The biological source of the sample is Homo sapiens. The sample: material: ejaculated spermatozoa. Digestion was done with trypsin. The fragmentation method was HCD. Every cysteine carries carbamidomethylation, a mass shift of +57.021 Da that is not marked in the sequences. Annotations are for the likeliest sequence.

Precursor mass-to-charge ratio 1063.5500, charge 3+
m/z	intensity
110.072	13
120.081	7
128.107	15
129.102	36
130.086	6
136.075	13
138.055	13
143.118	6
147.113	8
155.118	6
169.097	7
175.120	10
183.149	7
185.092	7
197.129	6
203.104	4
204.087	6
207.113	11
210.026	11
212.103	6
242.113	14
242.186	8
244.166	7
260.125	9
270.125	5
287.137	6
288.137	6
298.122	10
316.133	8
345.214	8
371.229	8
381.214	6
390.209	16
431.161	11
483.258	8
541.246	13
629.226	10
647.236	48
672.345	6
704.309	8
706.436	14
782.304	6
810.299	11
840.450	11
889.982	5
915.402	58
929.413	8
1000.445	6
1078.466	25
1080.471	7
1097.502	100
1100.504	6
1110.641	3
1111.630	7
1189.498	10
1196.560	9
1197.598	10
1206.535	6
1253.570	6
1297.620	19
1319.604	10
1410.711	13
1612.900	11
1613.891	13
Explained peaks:
175.12 → y1 +R
390.21 → y3 +SQ
929.41 → y7
1000.45 → y8 +A
1097.50 → y9 +P
1196.56 → y10 +V
1297.62 → y11 +T
1410.71 → y12 +I
242.19 → b2 +LK
371.23 → b3 +E
672.35 → b6 +TAE
840.45 → b16^2
889.98 → b17^2 +V
1080.47 → y9-NH3
287.14 → int(TNA)
483.26 → int(PVTNA)
110.07 → immonium H
120.08 → immonium F
136.08 → immonium Y
Likeliest peptide: LKETAEAFLGHPVTNAVITVPAYFNDSQR [probable]
Modifications: none | Calculated mass: 3187.6302 Da | Error: -0.6 ppm | Matched intensity: 35% | Bonds covered: 12 of 28 | Protein match: Heat shock 70 kDa protein 1-like (HSPA1L, P34931) | Precursor neutral mass: 3187.628 Da